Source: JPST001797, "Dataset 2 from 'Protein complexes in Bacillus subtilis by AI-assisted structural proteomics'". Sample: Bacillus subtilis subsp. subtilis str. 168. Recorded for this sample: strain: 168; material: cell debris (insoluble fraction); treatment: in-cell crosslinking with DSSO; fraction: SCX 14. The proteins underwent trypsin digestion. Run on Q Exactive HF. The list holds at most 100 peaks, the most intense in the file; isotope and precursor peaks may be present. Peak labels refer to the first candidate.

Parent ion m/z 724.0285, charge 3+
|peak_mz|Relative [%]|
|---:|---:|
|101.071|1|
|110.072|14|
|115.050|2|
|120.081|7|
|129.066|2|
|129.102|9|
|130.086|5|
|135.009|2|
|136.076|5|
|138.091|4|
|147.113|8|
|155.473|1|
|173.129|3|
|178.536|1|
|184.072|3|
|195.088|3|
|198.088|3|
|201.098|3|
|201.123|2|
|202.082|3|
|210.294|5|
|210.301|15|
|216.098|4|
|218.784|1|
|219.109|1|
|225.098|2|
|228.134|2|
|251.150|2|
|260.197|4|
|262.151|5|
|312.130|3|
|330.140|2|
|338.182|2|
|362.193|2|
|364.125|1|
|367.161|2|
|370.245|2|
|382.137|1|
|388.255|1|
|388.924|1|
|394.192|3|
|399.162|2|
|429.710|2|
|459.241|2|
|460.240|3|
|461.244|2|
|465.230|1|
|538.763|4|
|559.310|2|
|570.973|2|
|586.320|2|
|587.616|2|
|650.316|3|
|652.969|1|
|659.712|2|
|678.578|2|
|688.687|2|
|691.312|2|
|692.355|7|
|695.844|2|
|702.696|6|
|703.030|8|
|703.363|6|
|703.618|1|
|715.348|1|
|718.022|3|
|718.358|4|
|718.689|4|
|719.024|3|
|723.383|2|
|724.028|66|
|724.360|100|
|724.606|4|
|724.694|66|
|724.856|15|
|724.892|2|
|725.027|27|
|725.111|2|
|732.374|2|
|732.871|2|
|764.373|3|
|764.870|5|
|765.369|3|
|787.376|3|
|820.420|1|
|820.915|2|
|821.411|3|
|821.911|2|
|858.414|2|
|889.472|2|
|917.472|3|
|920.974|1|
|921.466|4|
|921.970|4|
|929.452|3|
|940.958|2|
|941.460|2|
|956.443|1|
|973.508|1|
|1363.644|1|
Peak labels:
m/z 101.071: imm(Q)
m/z 110.072: imm(H)
m/z 115.050: b2
m/z 120.081: imm(F)
m/z 129.102: y1-H2O
m/z 130.086: y1-NH3
m/z 147.113: y1
m/z 184.072: b3-H2O
m/z 202.082: b3
m/z 260.197: y2
m/z 312.130: b4-H2O
m/z 330.140: b4
m/z 338.182: int(IHS)
m/z 362.193: y6-CH4SO 2+
m/z 370.245: y3-H2O
m/z 388.255: y3
m/z 394.192: y6 2+
m/z 399.162: b5-H2O
m/z 429.710: y7 2+
m/z 465.230: y8 2+
m/z 538.763: y9 2+
m/z 586.320: y5-CH4SO
m/z 650.316: y5
m/z 692.355: b14 2+
m/z 695.844: y12 2+
m/z 702.696: prec-CH4SO 3+
m/z 703.030: prec-CH4SO 3+ 13C
m/z 703.363: prec-CH4SO 3+ 13C2
m/z 718.022: prec-H2O 3+
m/z 718.358: prec-NH3 3+
m/z 718.689: prec-NH3 3+ 13C
m/z 719.024: prec-NH3 3+ 13C2
m/z 723.383: y6-CH4SO
m/z 724.028: prec 3+
m/z 724.360: prec 3+ 13C
m/z 724.694: prec 3+ 13C2
m/z 725.027: prec 3+ 13C3
m/z 732.374: y13-CH4SO 2+
m/z 732.871: y13-CH4SO 2+ 13C
m/z 764.373: y13 2+
m/z 764.870: y13 2+ 13C
m/z 765.369: y13 2+ 13C2
m/z 787.376: y6
m/z 820.915: y14 2+
m/z 821.411: y14 2+ 13C
m/z 821.911: y14 2+ 13C2
m/z 858.414: y7
m/z 920.974: y16 2+
m/z 929.452: y8
Best match: GGSQSLIHSLNFAAHM(+15.99)DQLK
Conf.: 99%
Mods: oxidation on M16; Monoisotopic mass: 2169.0637 Da; Share of listed intensity explained: 75%; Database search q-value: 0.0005; From protein: Protein DltD (dltD, P39578); Position in protein: 99-118; Order not shown by the fragments: S5-L6, S9-N11, M16-D17